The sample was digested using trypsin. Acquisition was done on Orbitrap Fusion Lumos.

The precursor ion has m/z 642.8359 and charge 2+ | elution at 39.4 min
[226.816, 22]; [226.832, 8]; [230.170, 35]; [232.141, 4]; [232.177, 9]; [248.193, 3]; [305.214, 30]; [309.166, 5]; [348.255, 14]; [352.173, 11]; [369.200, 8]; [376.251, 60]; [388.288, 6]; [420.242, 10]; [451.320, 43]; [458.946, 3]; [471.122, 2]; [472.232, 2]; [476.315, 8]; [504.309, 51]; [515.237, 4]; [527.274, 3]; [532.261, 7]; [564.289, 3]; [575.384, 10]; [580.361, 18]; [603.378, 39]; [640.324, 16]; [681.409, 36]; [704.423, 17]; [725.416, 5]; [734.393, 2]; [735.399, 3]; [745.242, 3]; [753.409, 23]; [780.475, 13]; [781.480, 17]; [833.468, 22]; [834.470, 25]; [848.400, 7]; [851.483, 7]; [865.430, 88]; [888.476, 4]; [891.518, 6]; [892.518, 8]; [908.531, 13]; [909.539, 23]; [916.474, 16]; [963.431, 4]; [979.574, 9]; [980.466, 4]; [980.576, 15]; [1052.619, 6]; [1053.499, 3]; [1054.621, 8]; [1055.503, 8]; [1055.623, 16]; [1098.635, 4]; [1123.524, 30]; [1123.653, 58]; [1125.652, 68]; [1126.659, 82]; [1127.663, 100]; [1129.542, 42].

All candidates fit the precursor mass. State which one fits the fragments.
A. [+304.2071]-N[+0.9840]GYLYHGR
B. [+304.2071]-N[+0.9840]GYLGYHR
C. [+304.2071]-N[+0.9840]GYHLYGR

Option A. Totals of matched b and y ions: 9 for A, 5 for B and 5 for C.

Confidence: almost certain
Fragment ions:
y_2 +GR 232.141
y_3 +H 369.200
y_4 +Y 532.261
y_7 +GYL 865.430
b_1 +[+304.2071]-N[+0.9840] 420.242
b_3 +GY 640.324
b_4 +L 753.409
b_5 +Y 916.474
b_6(2+) +H 527.274
y_3-17 352.173
y_4-17 515.237
y_7-17 848.400
b_4-18 735.399
a_4 725.416
a_5 888.476
tag ion 305.214